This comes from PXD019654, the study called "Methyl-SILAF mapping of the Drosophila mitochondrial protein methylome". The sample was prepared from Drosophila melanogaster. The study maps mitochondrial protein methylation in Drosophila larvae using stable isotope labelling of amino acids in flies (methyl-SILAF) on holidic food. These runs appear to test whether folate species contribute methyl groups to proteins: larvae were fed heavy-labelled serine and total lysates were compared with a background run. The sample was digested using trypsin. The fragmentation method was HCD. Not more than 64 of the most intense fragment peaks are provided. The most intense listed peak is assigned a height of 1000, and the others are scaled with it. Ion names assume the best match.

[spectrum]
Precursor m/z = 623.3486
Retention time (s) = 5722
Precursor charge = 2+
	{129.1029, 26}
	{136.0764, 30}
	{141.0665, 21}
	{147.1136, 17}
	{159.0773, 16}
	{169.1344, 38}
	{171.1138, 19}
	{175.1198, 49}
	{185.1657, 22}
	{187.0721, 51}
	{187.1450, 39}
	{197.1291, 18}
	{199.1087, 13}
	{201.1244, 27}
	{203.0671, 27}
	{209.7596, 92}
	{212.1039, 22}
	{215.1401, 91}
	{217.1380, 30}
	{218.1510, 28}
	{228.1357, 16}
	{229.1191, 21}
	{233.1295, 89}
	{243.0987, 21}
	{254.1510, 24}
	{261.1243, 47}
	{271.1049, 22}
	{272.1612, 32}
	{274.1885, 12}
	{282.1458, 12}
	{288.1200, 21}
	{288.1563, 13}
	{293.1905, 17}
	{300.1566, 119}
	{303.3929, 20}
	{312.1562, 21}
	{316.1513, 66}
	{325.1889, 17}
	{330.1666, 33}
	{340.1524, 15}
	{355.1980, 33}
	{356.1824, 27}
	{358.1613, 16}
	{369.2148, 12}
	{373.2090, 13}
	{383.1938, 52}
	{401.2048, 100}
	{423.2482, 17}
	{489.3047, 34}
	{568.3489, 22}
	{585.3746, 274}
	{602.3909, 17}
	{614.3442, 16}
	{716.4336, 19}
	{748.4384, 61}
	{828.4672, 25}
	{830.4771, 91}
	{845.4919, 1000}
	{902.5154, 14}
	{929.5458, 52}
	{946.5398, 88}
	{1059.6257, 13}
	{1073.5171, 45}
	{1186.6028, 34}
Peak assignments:
136.08 imm Y
159.08 a2
171.11 int(TP-CO)
175.12 y1
187.07 b2
187.15 int(LT-CO)
197.13 int(LT-H2O)
199.11 int(TP)
201.12 int(DL-CO)
215.14 int(LT)
229.12 int(DL)
233.13 int(PY-CO)
261.12 int(PY)
272.16 a3
274.19 y2
282.15 b3-H2O
293.19 y5++
300.16 b3
312.16 int(DLT-H2O)
330.17 int(DLT)
373.21 a4
383.19 b4-H2O
401.20 b4
423.25 y7++
568.35 y5-NH3
585.37 y5
614.34 p-H2O++
748.44 y6
828.47 y7-NH3
845.49 y7
946.54 y8
1059.63 y9
Sequences that fit: {"ADLTPYPTIVR": 0.99}
Modifications: none | Chemical formula: C57H92N14O17 | Monoisotopic mass: 1244.6765 Da | Precursor error: +4.9 ppm | Share of listed intensity explained: 72% | Cleavages seen: 7 of 10 | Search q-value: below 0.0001 | From protein: Probable maleylacetoacetate isomerase 1 (GstZ1, Q9VHD3) | Protein positions: 207-217 | Observed mass: 1244.683 Da